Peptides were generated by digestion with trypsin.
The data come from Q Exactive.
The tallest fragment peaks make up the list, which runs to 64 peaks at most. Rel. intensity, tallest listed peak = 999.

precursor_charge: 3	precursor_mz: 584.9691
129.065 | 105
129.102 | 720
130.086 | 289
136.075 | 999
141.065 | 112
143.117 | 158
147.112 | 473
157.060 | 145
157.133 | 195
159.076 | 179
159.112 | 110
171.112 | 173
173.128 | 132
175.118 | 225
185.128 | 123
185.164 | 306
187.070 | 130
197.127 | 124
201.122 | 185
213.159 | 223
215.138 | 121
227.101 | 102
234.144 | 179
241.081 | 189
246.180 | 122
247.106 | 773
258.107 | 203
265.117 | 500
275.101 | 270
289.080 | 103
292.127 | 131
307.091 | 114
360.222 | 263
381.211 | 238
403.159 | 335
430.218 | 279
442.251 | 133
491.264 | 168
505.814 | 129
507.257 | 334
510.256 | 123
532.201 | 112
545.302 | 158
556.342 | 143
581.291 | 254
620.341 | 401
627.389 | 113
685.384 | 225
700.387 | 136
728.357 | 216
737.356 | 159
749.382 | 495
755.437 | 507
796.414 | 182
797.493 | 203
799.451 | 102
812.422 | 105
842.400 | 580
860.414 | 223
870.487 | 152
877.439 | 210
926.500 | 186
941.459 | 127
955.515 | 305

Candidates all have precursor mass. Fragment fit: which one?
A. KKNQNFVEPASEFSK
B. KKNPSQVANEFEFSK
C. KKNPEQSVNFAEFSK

C

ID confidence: confident
Peak identities: 129.102 b2++; 842.400 y7+; 147.112 y1+; 130.086 y1-NH3+; 581.291 y5+; 381.211 y3+; 728.357 y6+; 234.144 y2+; 510.256 y4+; 812.422 b7+